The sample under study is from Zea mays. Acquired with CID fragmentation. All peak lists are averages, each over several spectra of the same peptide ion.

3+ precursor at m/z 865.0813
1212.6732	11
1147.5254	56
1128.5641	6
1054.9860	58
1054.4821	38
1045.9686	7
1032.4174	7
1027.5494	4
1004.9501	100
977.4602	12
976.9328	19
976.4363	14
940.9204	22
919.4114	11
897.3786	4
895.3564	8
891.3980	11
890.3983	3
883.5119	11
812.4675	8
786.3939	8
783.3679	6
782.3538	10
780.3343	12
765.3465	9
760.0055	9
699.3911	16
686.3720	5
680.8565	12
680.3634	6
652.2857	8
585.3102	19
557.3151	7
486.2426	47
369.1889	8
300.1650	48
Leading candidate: LWWVGATSEFLSALHDSSYMHR
Confidence in the match: 99%
Modifications: none; Molecular formula: C119H169N31O33S; Theoretical neutral mass: 2592.2220 Da; Explained intensity: 77%; Bonds covered: 11 of 21; Stretches of unproven order: L1-W2, S8-E9, F10-L11, S12-L14, S17-R22
Ion assignments: 300.1650 (b2); 486.2426 (b3); 557.3151 (a4); 585.3102 (b4); 652.2857 (y11++); 765.3465 (y20+++); 780.3343 (y6); 782.3538 (y13++); 890.3983 (y15++); 895.3564 (y7); 940.9204 (y16++); 976.4363 (y17++); 976.9328 (y17++ 13C); 1004.9501 (y18++); 1032.4174 (y8); 1045.9686 (y19-NH3++); 1054.4821 (y19++); 1054.9860 (y19++ 13C); 1147.5254 (y20++)